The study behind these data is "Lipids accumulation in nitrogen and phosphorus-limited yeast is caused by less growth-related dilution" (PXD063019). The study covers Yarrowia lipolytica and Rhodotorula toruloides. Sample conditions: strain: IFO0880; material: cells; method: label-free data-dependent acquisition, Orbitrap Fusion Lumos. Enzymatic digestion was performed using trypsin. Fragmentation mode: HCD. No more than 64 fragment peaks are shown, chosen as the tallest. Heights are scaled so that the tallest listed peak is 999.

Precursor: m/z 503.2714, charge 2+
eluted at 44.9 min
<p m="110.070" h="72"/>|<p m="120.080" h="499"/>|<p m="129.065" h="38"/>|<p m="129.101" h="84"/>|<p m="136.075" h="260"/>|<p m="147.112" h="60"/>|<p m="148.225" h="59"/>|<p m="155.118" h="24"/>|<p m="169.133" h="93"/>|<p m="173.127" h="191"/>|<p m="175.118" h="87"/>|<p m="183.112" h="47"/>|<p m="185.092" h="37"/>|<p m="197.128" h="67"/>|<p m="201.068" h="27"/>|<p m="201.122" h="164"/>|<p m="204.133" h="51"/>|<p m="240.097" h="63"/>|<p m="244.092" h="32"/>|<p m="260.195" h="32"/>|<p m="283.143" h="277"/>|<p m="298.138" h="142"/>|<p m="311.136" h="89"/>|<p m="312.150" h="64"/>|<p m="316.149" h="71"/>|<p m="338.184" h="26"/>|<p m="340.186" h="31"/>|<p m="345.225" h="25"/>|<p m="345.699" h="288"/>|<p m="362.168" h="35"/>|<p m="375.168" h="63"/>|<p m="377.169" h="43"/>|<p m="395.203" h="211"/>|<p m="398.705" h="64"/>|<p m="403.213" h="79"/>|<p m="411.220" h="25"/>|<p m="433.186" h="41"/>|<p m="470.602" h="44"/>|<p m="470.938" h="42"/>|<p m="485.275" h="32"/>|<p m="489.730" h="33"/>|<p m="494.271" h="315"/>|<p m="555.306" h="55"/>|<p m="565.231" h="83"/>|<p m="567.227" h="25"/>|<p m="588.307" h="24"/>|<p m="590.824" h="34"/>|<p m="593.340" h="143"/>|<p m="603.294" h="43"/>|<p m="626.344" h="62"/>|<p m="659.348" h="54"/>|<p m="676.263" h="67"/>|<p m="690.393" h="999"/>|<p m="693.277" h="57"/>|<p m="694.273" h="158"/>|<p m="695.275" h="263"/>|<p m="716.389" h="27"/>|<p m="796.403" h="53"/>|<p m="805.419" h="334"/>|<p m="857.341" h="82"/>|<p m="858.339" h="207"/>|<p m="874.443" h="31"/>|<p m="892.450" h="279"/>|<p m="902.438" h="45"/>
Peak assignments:
690.39,y(6)
805.42,y(7)
494.27,y(4)
345.70,y(6)++
892.45,y(8)
136.08,imm Y
395.20,y(3)
173.13,a(2)
201.12,b(2)
593.34,y(5)
298.14,b(3)-H2O
169.13,int PV-CO
175.12,y(1)
403.21,y(7)++
316.15,b(3)
197.13,int PV
183.11,b(2)-H2O
874.44,y(8)-H2O
338.18,y(2)
411.22,int DPVV
First choice: LSDPVVGYR
Chance of being right: 0.99
Competing matches: -
Calculated monoisotopic mass: 1004.5291 Da | Precursor mass error: -0.8 ppm | Backbone bonds with an ion: 8 of 8 | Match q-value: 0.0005 | Precursor neutral mass: 1004.528 Da | Residues whose order the peaks leave open: none
Probably co-isolated: EQAASLIHAGADGLR/3 at m/z 503.60, with y(3) 345.23, y(6) 588.31, y(7) 659.35, y(8) 796.40